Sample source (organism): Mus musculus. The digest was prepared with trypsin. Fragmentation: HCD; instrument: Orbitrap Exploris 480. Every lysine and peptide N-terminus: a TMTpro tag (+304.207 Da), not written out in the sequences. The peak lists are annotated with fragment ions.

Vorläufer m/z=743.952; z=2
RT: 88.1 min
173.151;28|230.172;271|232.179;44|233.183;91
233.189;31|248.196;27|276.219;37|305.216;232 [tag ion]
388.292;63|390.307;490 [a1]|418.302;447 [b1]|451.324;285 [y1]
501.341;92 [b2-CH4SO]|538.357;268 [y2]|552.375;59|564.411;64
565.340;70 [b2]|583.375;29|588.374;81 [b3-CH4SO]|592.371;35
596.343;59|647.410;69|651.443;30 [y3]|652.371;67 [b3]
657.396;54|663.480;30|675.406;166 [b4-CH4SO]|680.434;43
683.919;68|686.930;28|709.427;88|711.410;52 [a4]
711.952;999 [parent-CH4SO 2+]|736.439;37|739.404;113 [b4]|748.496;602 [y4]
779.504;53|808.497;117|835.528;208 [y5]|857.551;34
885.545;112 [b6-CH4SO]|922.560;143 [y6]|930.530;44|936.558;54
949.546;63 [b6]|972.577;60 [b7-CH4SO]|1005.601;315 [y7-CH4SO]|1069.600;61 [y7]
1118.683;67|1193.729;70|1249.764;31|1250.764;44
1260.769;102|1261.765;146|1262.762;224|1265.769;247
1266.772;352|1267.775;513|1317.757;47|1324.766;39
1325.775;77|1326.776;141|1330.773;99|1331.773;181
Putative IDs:
1) IM[Oxidation]SSPLSK, 99%
PTMs: oxidation on M2
Monoisotopic mass: 1485.8722 Da
Share of listed intensity explained: 56%
Measured neutral mass: 1485.889 Da
Order taken from the database: none
Another precursor seems to contribute: GFSLVQTK, 2+, precursor 744.46. Ions: y2 552.375, b3 596.343, y3 680.434, b4 709.427, y4 779.504, b5 808.497, b6 936.558